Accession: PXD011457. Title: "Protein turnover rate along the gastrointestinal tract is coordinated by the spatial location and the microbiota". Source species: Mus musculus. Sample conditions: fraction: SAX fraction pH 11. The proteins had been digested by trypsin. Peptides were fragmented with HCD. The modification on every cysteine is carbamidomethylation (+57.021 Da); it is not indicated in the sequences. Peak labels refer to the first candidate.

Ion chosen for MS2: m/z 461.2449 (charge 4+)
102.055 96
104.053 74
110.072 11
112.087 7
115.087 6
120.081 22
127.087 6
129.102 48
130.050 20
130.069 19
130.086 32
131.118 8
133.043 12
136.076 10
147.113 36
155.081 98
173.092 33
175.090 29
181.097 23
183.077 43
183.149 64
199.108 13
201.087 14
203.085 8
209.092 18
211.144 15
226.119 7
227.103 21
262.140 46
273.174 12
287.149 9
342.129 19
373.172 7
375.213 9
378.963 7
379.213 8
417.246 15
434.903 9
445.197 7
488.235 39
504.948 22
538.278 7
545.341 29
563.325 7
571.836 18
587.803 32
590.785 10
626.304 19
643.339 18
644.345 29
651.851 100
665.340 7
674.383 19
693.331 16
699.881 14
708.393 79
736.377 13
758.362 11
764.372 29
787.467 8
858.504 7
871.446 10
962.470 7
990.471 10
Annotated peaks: y1 at 147.113, y4 at 545.341, y4++ at 273.174, y5 at 674.383, y6 at 787.467, y7 at 858.504, y9++ at 571.836, y10++ at 651.851, y10+++ at 434.903, y11++ at 708.393, y12+++ at 504.948, y12++++ at 378.963, b2 at 201.087, y1-H2O at 129.102, y1-NH3 at 130.086, y2-NH3++ at 130.069, y9-NH3++ at 563.325, y10-NH3++ at 643.339, y11-NH3++ at 699.881, b2-H2O at 183.077, a1 at 102.055, a2 at 173.092, PL-CO internal at 183.149, EP-CO internal at 199.108, EP-H2O internal at 209.092, PL internal at 211.144, EP internal at 227.103, CQR internal at 445.197, immonium R-NH3 at 112.087, immonium C(cam) at 133.043, y12++++ isotope at 379.213
Peptide candidates:
1. EAEPLCQRALEIREK (high, 99%)
Modified residues: only the fixed ones; Chemical formula: C77H132N24O26S; Calculated monoisotopic mass: 1840.9465 Da; Explained intensity: 56%; Backbone bonds with an ion: 10 of 14; Observed mass: 1840.950 Da; Order not shown by the fragments: E1-A2, Q7-R8, I12-E14